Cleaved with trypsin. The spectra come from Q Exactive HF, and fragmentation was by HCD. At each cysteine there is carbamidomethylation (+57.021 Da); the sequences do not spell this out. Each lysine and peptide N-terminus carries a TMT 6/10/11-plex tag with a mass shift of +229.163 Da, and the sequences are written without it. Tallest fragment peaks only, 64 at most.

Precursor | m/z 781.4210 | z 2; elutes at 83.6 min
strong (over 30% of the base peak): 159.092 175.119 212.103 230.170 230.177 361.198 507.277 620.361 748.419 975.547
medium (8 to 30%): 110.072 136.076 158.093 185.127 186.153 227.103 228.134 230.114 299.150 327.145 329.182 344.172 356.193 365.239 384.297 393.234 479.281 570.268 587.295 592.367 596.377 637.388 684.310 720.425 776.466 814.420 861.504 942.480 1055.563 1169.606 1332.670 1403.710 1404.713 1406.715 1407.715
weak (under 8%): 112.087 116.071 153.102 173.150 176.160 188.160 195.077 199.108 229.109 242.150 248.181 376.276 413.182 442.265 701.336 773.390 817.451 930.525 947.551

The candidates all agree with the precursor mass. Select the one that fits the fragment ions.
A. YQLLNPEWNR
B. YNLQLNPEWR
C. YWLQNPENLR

B
Series b and y, matched ions: 5 for A, 14 for B and 3 for C.

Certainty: very high
Fragment matches:
112.09,Imm-R-NH3
136.08,Imm-Y
158.09,y1-NH3
159.09,Imm-W
175.12,y1
199.11,PE-CO internal
212.10,NP internal
227.10,PE internal
228.13,NL internal
230.17,intact tag
242.15,LQ internal
344.17,y2-NH3
356.19,NLQ internal
361.20,y2
365.24,a1
393.23,b1
413.18,PEW internal
479.28,a2
507.28,b2
570.27,y4-NH3
587.30,y4
592.37,a3
620.36,b3
684.31,y5-NH3
701.34,y5
720.43,a4
748.42,b4
814.42,y6
861.50,b5
942.48,y7
947.55,a6
975.55,b6
1055.56,y8
1169.61,y9